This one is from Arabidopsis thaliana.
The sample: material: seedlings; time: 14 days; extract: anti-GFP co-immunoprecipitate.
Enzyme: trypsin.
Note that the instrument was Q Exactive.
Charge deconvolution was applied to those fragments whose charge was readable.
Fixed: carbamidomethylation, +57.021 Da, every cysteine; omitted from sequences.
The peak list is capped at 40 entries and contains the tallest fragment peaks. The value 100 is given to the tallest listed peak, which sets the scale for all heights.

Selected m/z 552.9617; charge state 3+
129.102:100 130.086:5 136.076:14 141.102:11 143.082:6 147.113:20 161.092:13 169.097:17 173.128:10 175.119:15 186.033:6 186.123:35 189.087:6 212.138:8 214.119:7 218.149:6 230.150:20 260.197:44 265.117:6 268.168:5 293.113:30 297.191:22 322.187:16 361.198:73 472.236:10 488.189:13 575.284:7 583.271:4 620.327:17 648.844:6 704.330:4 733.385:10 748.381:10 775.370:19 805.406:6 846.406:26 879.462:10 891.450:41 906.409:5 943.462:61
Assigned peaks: y1 = 175.119, y2 = 361.198, y5 = 704.330, y6 = 775.370, y7 = 846.406, y8 = 943.462, y8++ = 472.236, y11++ = 620.327, b2 = 189.087, b13++ = 648.844, a2 = 161.092, internal-KPA = 297.191, internal-PAAEVD = 583.271
Peptide candidates:
1) TSTKPAKPAAEVDWR - 99%
Mods: none; Calculated monoisotopic mass: 1655.8631 Da; Cleavages seen: 8 of 14; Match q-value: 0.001; From protein: Rhodanese-like domain-containing protein 14, chloroplastic (At4g27700, Q94A65); Protein's organism: Arabidopsis thaliana; Measured neutral mass: 1655.863 Da; Cleavage: one end was not made by the enzyme; Order not fixed by the main ion series: T1-S2, T3-K4, P5-K7, E11-D13